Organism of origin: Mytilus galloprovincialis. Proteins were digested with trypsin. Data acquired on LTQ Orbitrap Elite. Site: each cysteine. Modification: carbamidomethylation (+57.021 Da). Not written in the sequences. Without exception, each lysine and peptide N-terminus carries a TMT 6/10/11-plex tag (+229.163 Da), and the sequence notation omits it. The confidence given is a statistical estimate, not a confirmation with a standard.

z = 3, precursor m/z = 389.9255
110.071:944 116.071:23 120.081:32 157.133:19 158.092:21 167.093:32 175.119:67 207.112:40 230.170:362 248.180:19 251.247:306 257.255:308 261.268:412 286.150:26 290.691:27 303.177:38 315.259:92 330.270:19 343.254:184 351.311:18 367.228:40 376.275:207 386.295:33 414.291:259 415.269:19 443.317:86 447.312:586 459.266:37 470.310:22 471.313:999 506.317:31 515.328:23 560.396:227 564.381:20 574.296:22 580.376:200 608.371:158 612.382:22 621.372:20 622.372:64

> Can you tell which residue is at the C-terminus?
It is lysine (K).

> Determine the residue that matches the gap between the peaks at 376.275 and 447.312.
The separation is 71.037, consistent with alanine (A) at residue mass 71.037.

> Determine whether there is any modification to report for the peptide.
No reportable modification.

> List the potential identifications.
LAGHLAK
How sure: 0.99

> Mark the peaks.
H immonium (110.071); tag ion (230.170); a1 (315.259); b1 (343.254); y1 (376.275); a2 (386.295); b2 (414.291); a3 (443.317); y2 (447.312); b3 (471.313); y3 (560.396); a4 (580.376); b4 (608.371)

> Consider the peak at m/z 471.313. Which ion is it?
m/z 471.313 corresponds to b3, i.e. the first 3 residues (LAG), charge 1+.

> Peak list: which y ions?
y1, y2 and y3.

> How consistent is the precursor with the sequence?
Calc. m/z 389.9253, error +0.5 ppm.